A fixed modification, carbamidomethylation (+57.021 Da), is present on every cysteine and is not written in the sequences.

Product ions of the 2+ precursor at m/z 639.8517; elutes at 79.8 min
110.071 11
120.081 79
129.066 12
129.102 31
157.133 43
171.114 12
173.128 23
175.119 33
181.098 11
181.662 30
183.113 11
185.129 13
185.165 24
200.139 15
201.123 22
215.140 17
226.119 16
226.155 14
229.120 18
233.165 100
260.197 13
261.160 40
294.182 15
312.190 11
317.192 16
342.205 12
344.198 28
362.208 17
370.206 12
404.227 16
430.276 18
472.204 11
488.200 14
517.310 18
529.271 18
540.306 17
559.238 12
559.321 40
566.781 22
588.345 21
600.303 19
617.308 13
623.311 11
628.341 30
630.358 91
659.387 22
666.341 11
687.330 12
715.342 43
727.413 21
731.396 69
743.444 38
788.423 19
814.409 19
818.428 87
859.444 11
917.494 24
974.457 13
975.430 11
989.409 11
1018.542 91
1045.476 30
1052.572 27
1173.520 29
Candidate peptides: {"FLTVSPSSEAKL": "90%"}
PTMs: none
Formula: C58H95N13O19
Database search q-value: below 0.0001
Protein's organism: Mycobacterium tuberculosis
Residues the ladder does not order: F1-L2, P6-A10, K11-L12
Identified fragments:
- imm F, 120.08
- a2, 233.17
- y2, 260.20
- b2, 261.16
- b3-H2O, 344.20
- b3, 362.21
- int PSSEA, 472.20
- int PSSEAK, 600.30
- y7, 731.40
- y8, 818.43
- y9, 917.49
- y10, 1018.54
Probably co-isolated: RTEAAADVGADAEAAIAASR/3 at m/z 639.32, with y1 175.12, y4 404.23, y5 517.31, b5 529.27, y6 588.35, y7 659.39, b7 715.34, y8 788.42, b8 814.41

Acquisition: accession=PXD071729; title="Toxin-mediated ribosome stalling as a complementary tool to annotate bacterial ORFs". Biological source: Mycobacterium tuberculosis H37Rv. For digestion, trypsin was used. The instrument was Orbitrap Eclipse.